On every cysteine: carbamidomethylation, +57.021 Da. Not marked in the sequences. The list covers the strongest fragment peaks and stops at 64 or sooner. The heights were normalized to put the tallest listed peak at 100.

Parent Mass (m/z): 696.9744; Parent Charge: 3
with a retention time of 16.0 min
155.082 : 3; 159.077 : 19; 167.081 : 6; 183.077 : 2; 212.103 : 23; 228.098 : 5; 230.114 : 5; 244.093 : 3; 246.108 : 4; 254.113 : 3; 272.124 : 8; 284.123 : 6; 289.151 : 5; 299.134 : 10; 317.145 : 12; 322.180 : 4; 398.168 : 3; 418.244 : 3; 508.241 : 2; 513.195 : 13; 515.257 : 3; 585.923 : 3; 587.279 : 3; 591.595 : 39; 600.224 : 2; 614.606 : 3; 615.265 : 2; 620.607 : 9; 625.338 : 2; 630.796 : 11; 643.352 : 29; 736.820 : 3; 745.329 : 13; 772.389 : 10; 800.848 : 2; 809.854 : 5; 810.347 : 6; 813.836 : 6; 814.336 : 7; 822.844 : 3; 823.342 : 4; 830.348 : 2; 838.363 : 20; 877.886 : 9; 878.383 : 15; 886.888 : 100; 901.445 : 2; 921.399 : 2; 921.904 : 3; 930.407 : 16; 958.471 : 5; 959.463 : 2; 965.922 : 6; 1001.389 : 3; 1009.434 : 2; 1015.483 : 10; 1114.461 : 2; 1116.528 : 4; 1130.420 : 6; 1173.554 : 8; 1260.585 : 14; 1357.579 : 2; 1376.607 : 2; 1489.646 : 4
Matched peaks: 418.244 y3, 643.352 y5, 322.180 y5^2, 772.389 y6, 901.445 y7, 958.471 y8, 1015.483 y9, 508.241 y9^2, 1116.528 y10, 1173.554 y11, 587.279 y11^2, 1260.585 y12, 630.796 y12^2, 1489.646 y14, 745.329 y14^2, 809.854 y15^2, 838.363 y16^2, 886.888 y17^2, 930.407 y18^2, 620.607 y18^3, 965.922 y19^2, 1009.434 y20^2, 159.077 b2, 230.114 b3, 317.145 b4, 625.338 y5-H2O, 736.820 y14-NH3^2, 800.848 y15-H2O^2, 877.886 y17-H2O^2, 878.383 y17-NH3^2, 921.399 y18-H2O^2, 212.103 b3-H2O, 299.134 b4-H2O, 289.151 a4, 155.082 internal PG, 228.098 internal SAS-H2O, 244.093 internal EN, 246.108 internal SAS, 284.123 internal PGE, 398.168 internal PGEN, 513.195 internal PGEND, 600.224 internal PGENDS, 921.904 y18-H2O^2 isotope
Putative IDs:
1. ASASPGENDSGTGGEEPQRDK 99%
Modified residues: none
Theoretical neutral mass: 2087.8992 Da
Precursor mass error: +1.0 ppm
Share of listed intensity explained: 79%
Backbone bonds with an ion: 16 of 20
Taxon: Homo sapiens
Measured neutral mass: 2087.901 Da
Order not shown by the fragments: N8-D9, P17-Q18, R19-K21

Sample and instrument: Organism of origin: Homo sapiens. Sample details: strain: U2OS; treatment: untreated; time: 0 h; extract: His10-SUMO-2 conjugate purification (denaturing). Proteolytic enzyme: trypsin. Precursor fragmentation: HCD.